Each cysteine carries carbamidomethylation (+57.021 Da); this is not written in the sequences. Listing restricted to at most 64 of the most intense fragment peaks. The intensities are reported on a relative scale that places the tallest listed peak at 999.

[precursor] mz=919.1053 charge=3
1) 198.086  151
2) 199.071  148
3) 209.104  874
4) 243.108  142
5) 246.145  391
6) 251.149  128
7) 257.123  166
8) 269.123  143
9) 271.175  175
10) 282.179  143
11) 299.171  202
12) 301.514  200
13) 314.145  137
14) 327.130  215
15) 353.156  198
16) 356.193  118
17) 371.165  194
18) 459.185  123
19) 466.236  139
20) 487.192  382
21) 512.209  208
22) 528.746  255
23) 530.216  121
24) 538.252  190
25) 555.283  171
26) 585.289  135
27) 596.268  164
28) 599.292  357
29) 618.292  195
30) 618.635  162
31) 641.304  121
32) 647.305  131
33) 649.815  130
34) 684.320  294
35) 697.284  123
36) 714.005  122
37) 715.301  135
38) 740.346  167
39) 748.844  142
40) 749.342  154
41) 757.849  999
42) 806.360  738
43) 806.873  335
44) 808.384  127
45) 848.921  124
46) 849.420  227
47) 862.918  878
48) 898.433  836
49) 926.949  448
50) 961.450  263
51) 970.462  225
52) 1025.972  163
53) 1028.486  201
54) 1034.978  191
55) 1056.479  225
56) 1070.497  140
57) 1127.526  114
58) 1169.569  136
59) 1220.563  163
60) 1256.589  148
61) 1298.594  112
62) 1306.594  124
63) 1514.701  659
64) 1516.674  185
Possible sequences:
1. HAYDYGVIHLETDPLAGSEAGGAGGALGG (prob. 0.99)
Chemical formula: C120H179N33O42 | Explained intensity: 60% | Bond coverage: 15 of 28
Ion assignments: b13++ = 757.85, b15++ = 862.92, b2 = 209.10, b16++ = 898.43, b7 = 806.36, b13 = 1514.70, b17++ = 926.95, y3 = 246.15, b4 = 487.19, b18-H2O++ = 961.45, b9++ = 528.75, b18++ = 970.46, b9 = 1056.48, y4-H2O = 299.17, b19++ = 1034.98, int. AGGA = 257.12, b19-H2O++ = 1025.97, b13-H2O++ isotope = 749.34, int. PLA = 282.18, int. GGAG = 243.11, b13-H2O++ = 748.84, b20++ = 1070.50, b10 = 1169.57, b10++ = 585.29, b11++ = 649.82, int. IH = 251.15, b22++ = 1127.53, b11 = 1298.59

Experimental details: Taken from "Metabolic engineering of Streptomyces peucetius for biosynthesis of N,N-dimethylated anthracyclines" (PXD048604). Sample organism: Streptomyces peucetius subsp. caesius. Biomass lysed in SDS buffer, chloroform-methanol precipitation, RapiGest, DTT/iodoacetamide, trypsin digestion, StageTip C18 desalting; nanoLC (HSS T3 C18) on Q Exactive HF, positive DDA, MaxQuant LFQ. The protease used was trypsin. The measurements used Q Exactive HF as the mass spectrometer and HCD for fragmentation.